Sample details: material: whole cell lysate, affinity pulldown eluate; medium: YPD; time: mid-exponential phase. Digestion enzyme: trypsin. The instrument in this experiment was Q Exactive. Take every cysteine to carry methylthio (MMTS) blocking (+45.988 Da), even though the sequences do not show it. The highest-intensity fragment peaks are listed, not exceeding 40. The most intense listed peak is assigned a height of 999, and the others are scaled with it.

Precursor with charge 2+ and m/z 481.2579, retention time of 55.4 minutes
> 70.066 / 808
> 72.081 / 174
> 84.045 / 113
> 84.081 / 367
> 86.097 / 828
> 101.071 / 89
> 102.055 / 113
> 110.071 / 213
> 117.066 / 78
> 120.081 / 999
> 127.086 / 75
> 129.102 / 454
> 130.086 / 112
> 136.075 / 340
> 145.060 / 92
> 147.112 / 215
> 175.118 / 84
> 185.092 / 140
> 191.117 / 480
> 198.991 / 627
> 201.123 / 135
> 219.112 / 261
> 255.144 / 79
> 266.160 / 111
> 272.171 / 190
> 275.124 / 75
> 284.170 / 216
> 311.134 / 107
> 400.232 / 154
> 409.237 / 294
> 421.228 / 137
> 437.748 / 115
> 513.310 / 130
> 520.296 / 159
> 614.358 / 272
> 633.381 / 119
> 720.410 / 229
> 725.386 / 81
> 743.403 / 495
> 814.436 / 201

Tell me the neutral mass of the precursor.
Take the m/z, subtract 1.00728, multiply what remains by 2, and you get 960.501 Da.

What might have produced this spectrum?
FAETLQPR - firm, 99%

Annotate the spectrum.
70.07 imm. P, 84.05 imm. E-H2O, 86.10 imm. L/I, 101.07 imm. Q, 102.06 imm. E, 120.08 imm. F, 175.12 y1, 191.12 a2, 219.11 b2, 255.14 y2-NH3, 272.17 y2, 400.23 y3, 513.31 y4, 614.36 y5, 725.39 y6-H2O, 743.40 y6, 814.44 y7